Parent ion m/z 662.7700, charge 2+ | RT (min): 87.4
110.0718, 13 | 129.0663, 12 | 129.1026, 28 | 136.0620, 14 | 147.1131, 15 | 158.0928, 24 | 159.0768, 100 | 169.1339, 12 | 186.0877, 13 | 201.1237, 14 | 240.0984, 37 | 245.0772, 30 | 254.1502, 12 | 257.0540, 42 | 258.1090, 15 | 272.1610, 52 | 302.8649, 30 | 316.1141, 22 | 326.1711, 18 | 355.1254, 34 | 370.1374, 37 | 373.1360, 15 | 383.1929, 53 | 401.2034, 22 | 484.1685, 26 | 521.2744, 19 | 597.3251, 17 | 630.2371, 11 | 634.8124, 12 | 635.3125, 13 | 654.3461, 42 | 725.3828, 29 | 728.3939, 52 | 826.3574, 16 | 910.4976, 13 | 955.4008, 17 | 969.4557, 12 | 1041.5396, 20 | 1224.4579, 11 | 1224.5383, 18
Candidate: EQDEAGPVEIS(ph)A 99%
Modifications: phosphorylation on S11
Chemical formula: C51H82N13O26P
Calculated monoisotopic mass: 1323.5232 Da
Mass error: +1.7 ppm
Explained intensity: 68%
Protein's organism: Homo sapiens
Measured neutral mass: 1323.525 Da
Assignments: 129.0663 [internal AG]; 159.0768 [y2-H3PO4]; 240.0984 [b2-H2O]; 245.0772 [internal DE]; 254.1502 [internal GPV]; 257.0540 [y2]; 258.1090 [b2]; 272.1610 [y3-H3PO4]; 316.1141 [internal DEA]; 326.1711 [internal PVE]; 355.1254 [b3-H2O]; 370.1374 [y3]; 373.1360 [b3]; 383.1929 [internal GPVE]; 401.2034 [y4-H3PO4]; 484.1685 [b4-H2O]; 597.3251 [y6-H3PO4]; 630.2371 [b6]; 654.3461 [y7-H3PO4]; 725.3828 [y8-H3PO4]; 826.3574 [b8]; 955.4008 [b9]; 969.4557 [y10-H3PO4]

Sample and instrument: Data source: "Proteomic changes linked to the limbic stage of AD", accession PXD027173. Species: Homo sapiens. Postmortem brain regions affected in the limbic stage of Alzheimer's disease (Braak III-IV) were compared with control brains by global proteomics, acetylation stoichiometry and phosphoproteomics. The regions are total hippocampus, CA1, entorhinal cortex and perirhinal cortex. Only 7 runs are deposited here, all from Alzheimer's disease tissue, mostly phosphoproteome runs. Conditions of this sample: material: brain tissue, entorhinal cortex; clinical group: Alzheimer's disease (Braak stage III-IV); extract: Fe(III)-IMAC phosphopeptide enrichment. Proteins were digested with trypsin. Fragmentation by HCD; spectra measured on Q Exactive HF.